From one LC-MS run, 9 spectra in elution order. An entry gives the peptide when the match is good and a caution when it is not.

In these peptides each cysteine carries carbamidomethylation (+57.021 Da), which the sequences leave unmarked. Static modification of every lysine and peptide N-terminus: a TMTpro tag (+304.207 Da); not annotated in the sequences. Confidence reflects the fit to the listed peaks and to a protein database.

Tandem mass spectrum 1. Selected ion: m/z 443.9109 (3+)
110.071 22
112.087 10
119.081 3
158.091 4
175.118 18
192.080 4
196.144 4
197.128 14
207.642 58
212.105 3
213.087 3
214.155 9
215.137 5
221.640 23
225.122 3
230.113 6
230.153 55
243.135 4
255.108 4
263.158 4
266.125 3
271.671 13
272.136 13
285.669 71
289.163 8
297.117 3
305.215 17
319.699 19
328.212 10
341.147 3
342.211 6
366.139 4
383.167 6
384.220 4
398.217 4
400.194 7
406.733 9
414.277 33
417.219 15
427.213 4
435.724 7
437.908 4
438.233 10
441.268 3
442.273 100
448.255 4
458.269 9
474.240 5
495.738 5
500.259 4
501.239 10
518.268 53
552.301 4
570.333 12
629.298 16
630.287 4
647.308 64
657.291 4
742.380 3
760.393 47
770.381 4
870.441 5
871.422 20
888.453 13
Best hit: HQLETQNR - near certain
Monoisotopic mass: 1328.7122 Da | Bond coverage: 7 of 7 | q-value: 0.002 | From protein: Alpha-internexin (INA, Q16352) | Taxon: Homo sapiens | Neutral mass: 1328.711 Da | Residues the ladder does not order: none
Fragment assignments:
m/z 110.071: imm. H
m/z 112.087: imm. R-NH3
m/z 158.091: y1-NH3
m/z 175.118: y1
m/z 212.105: TQ-H2O internal
m/z 215.137: LE-CO internal
m/z 221.640: b1^2+
m/z 225.122: LE-H2O internal
m/z 230.113: TQ internal
m/z 243.135: LE internal
m/z 272.136: y2-NH3
m/z 285.669: b2^2+
m/z 289.163: y2
m/z 305.215: cleaved tag
m/z 342.211: b3^2+
m/z 398.217: b4-NH3^2+
m/z 400.194: y3-NH3
m/z 406.733: b4^2+
m/z 414.277: a1
m/z 417.219: y3
m/z 435.724: y7-H2O^2+
m/z 437.908: prec-H2O^3+
m/z 438.233: prec-NH3^3+
m/z 442.273: b1
m/z 448.255: b5-H2O^2+
m/z 500.259: y4-H2O
m/z 501.239: y4-NH3
m/z 518.268: y4
m/z 570.333: b2
m/z 629.298: y5-H2O
m/z 630.287: y5-NH3
m/z 647.308: y5
m/z 742.380: y6-H2O
m/z 760.393: y6
m/z 870.441: y7-H2O
m/z 871.422: y7-NH3
m/z 888.453: y7

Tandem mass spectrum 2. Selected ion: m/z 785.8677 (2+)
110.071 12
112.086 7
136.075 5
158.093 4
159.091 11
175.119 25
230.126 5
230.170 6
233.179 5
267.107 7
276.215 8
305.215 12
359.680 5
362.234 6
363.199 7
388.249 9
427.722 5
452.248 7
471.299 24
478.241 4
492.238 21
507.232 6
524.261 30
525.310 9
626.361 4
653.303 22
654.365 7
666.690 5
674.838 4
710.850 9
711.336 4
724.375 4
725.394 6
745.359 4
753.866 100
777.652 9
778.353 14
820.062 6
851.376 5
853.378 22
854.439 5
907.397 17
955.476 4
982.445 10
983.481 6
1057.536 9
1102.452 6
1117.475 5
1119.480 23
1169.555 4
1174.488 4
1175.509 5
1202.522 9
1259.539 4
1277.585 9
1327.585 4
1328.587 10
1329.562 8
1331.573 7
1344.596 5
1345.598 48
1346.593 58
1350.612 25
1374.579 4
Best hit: M(+15.99)HEAEEWYR - near certain
Monoisotopic mass: 1569.7207 Da | Bond coverage: 5 of 8 | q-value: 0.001 | From protein: Glial fibrillary acidic protein (GFAP, P14136) | Taxon: Homo sapiens | Neutral mass: 1569.721 Da | Residues the ladder does not order: H2-E3, A4-E5, W7-Y8
Fragment assignments:
m/z 110.071: imm. H
m/z 112.086: imm. R-NH3
m/z 136.075: imm. Y
m/z 158.093: y1-NH3
m/z 159.091: imm. W
m/z 175.119: y1
m/z 305.215: cleaved tag
m/z 452.248: b1
m/z 507.232: y3-NH3
m/z 524.261: y3
m/z 525.310: b2-CH4SO
m/z 653.303: y4
m/z 725.394: b4-CH4SO
m/z 753.866: prec-CH4SO^2+
m/z 853.378: y6
m/z 1102.452: y8-NH3
m/z 1119.480: y8
m/z 1169.555: b7-CH4SO

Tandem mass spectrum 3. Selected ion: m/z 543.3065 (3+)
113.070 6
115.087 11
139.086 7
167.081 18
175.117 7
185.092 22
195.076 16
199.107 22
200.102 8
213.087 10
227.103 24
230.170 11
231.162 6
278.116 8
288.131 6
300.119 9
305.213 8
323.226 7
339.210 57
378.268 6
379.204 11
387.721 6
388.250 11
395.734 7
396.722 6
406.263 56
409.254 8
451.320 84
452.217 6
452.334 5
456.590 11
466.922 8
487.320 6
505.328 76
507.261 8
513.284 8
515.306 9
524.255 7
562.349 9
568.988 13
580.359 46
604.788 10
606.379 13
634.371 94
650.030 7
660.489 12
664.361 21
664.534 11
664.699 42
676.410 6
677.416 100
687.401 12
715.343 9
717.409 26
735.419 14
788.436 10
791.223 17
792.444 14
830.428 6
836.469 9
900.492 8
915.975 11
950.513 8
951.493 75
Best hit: TVETTDPEK - near certain
Monoisotopic mass: 1626.8962 Da | Bond coverage: 8 of 8 | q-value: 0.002 | From protein: Rab GDP dissociation inhibitor alpha (GDI1, P31150) | Taxon: Homo sapiens | Neutral mass: 1626.898 Da | Residues the ladder does not order: none
Fragment assignments:
m/z 185.092: DP-CO internal
m/z 199.107: PE-CO internal
m/z 213.087: DP internal
m/z 227.103: PE internal
m/z 305.213: cleaved tag
m/z 339.210: y3^2+
m/z 378.268: a1
m/z 387.721: y4-H2O^2+
m/z 396.722: y4^2+
m/z 406.263: b1
m/z 451.320: y1
m/z 487.320: b2-H2O
m/z 505.328: b2
m/z 562.349: y2-H2O
m/z 580.359: y2
m/z 606.379: a3
m/z 634.371: b3
m/z 677.416: y3
m/z 717.409: b4-H2O
m/z 735.419: b4
m/z 792.444: y4
m/z 836.469: b5
m/z 951.493: b6

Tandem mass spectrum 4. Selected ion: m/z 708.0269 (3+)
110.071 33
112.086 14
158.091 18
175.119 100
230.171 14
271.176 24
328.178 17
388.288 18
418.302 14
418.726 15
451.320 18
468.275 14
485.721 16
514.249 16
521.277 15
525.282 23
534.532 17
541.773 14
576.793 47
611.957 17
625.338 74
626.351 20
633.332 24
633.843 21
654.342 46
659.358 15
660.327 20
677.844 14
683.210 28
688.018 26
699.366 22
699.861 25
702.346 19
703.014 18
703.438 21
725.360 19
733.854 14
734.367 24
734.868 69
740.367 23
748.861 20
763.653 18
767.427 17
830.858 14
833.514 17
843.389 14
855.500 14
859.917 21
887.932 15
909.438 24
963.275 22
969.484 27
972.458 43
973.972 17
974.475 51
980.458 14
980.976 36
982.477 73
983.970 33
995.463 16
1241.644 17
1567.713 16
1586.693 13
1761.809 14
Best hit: YADLSDAANRN(+0.98)HEALR selected as M+1 - toss-up
Neutral mass: 2121.059 Da (M+1 peak)
Fragment assignments:
m/z 110.071: imm. H
m/z 112.086: imm. R-NH3
m/z 158.091: y1-NH3
m/z 175.119: y1
m/z 271.176: y2-NH3
m/z 468.275: b1
m/z 576.793: y10^2+
m/z 625.338: y5
m/z 626.351: a3
m/z 654.342: b3
m/z 725.360: y13-H2O^2+
m/z 734.367: y13^2+
m/z 734.868: y13^2+ isotope
m/z 740.367: y6
m/z 748.861: b11^2+
m/z 767.427: b4
m/z 969.484: b6
m/z 973.972: b15^2+
m/z 974.475: b15^2+ isotope

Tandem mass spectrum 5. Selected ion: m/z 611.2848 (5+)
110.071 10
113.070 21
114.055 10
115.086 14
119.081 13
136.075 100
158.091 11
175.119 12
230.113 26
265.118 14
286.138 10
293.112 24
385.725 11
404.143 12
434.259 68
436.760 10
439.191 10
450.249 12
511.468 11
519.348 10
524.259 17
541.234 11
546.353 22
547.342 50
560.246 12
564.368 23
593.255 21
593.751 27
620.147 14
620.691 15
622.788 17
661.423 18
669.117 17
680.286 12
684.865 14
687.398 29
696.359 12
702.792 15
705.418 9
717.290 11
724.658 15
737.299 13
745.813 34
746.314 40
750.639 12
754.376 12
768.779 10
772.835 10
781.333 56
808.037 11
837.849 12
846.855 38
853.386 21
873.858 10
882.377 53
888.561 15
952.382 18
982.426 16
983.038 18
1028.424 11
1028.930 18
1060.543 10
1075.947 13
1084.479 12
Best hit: EIRTQYEAMASSNM(+15.99)HEAEEWYR selected as M+1 - toss-up; alternatively EIRTQYEAM(+15.99)ASSNMHEAEEWYR selected as M+1 - long shot
Neutral mass: 3051.388 Da (M+1 peak)
Fragment assignments, taking the likeliest candidate:
m/z 110.071: imm. H
m/z 136.075: imm. Y
m/z 158.091: y1-NH3
m/z 175.119: y1
m/z 434.259: b1
m/z 519.348: a2
m/z 524.259: y3
m/z 547.342: b2
m/z 560.246: y8^2+
m/z 853.386: y6
m/z 982.426: y7

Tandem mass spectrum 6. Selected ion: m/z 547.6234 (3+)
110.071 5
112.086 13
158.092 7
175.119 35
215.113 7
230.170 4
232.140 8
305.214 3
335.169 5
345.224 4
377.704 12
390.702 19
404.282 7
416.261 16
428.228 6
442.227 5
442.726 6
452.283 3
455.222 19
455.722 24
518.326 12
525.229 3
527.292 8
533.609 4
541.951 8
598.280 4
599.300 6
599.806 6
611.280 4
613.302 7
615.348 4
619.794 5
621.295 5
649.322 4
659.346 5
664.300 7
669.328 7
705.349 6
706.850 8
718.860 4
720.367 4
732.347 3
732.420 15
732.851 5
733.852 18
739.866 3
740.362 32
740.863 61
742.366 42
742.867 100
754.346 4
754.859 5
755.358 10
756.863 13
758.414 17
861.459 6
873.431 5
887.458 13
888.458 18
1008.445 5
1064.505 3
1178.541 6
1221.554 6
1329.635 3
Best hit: VNVDEVGGEALGR plus a sodium ion in place of a proton (+21.982 Da), site not determined - very likely
From protein: Hemoglobin subunit beta (HBB, P68871) | Taxon: Homo sapiens | Neutral mass: 1639.848 Da
Fragment assignments:
m/z 112.086: imm. R-NH3
m/z 158.092: y1-NH3
m/z 175.119: y1
m/z 215.113: y2-NH3
m/z 232.140: y2
m/z 305.214: cleaved tag
m/z 345.224: y3
m/z 390.702: y8^2+
m/z 404.282: b1
m/z 416.261: y4
m/z 455.222: y9^2+
m/z 518.326: b2
m/z 541.951: prec-NH3^3+
m/z 664.300: y7-NH3
m/z 732.420: b4
m/z 861.459: b5

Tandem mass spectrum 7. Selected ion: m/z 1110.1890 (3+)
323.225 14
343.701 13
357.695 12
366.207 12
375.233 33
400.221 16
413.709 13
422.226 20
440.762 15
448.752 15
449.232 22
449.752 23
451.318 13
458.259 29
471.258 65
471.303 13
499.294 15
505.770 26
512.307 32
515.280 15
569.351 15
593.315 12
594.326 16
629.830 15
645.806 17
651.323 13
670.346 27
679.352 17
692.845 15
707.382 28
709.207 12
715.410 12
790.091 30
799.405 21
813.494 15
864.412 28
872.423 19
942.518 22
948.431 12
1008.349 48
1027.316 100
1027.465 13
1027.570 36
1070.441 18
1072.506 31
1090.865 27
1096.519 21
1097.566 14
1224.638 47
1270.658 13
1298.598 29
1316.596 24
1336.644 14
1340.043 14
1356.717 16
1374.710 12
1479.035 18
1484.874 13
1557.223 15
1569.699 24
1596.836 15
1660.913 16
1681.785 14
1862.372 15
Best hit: GHTNQ(+0.98)VSRMTVDESGQLISCSMDDTVR - long shot; alternatively GHTN(+0.98)QVSRMTVDESGQLISCSMDDTVR - long shot
Neutral mass: 3327.545 Da
Fragment assignments, taking the likeliest candidate:
m/z 357.695: b4^2+
m/z 375.233: y3
m/z 499.294: b2
m/z 593.315: b8^2+
m/z 872.423: b13-NH3^2+

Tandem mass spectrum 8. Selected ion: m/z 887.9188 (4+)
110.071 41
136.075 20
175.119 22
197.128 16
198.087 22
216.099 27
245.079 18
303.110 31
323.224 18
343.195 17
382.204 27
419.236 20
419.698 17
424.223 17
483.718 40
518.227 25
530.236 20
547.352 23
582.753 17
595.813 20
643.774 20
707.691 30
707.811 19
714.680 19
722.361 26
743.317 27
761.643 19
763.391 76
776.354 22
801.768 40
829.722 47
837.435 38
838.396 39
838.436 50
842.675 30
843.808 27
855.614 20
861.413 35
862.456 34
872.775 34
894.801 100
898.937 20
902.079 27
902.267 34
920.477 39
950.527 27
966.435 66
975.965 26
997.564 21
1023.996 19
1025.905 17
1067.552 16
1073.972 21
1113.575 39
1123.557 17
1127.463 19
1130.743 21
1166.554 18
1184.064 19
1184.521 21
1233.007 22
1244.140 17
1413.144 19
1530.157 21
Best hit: DSSQDEQSCAAIYTTQLDDYLGGSPVQHR selected as M+3 - very likely
Monoisotopic mass: 3544.6337 Da | Bond coverage: 7 of 28 | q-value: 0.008 | From protein: Advillin (AVIL, O75366) | Taxon: Homo sapiens | Neutral mass: 3547.646 Da (M+3 peak) | Residues the ladder does not order: D1-Q4, D5-E6, Q7-A10, A11-D19, G22-H28
Fragment assignments:
m/z 110.071: imm. H
m/z 136.075: imm. Y
m/z 175.119: y1
m/z 303.110: CAA internal
m/z 382.204: y7-NH3^2+
m/z 722.361: b4
m/z 763.391: y7-NH3
m/z 837.435: y8
m/z 838.436: y8 isotope
m/z 950.527: y9
m/z 966.435: b6
m/z 1067.552: y19^2+
m/z 1113.575: y10

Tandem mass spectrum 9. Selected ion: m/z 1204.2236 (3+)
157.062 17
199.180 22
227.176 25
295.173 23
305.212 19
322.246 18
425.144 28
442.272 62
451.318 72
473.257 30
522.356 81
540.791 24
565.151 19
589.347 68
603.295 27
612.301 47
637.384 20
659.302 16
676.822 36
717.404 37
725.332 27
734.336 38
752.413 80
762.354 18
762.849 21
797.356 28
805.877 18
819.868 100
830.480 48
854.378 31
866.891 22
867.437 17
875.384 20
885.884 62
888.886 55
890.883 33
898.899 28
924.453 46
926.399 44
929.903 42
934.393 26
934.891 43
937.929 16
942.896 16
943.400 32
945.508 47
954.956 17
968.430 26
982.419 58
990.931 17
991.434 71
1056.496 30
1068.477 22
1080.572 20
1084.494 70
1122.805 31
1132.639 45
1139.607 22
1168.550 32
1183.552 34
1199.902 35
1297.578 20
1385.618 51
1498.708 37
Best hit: HFQIDYDEDGNCSLIISDVCGDDDAK selected as M+1 - near certain
Monoisotopic mass: 3608.6532 Da | Bond coverage: 21 of 25 | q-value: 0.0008 | From protein: Myosin light chain kinase, smooth muscle (MYLK, Q15746) | Taxon: Homo sapiens | Neutral mass: 3609.649 Da (M+1 peak) | Residues the ladder does not order: Y6-D7, C12-S13, S17-D18
Fragment assignments:
m/z 199.180: LI-CO internal
m/z 227.176: LI internal
m/z 295.173: b2^2+
m/z 305.212: cleaved tag
m/z 442.272: b1
m/z 451.318: y1
m/z 473.257: b5^2+
m/z 522.356: y2
m/z 589.347: b2
m/z 603.295: b7-H2O^2+
m/z 612.301: b7^2+
m/z 637.384: y3
m/z 676.822: b8^2+
m/z 717.404: b3
m/z 725.332: b9-H2O^2+
m/z 734.336: b9^2+
m/z 752.413: y4
m/z 762.849: b10^2+
m/z 819.868: b11^2+
m/z 830.480: b4
m/z 867.437: y5
m/z 890.883: b12-H2O^2+
m/z 924.453: y6
m/z 934.393: b13-H2O^2+
m/z 934.891: b13-NH3^2+
m/z 943.400: b13^2+
m/z 945.508: b5
m/z 990.931: b14-H2O^2+
m/z 991.434: b14-NH3^2+
m/z 1056.496: b15^2+
m/z 1084.494: y7
m/z 1183.552: y8
m/z 1385.618: y10
m/z 1498.708: y11

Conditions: organism=Homo sapiens. Conditions of this sample: run type: fraction series; material: spinal cord tissue; extract: high-pH reversed-phase peptide fraction; fraction: 49. Proteolysis: trypsin. Peptides were fragmented with HCD and the spectra were recorded on Orbitrap Astral.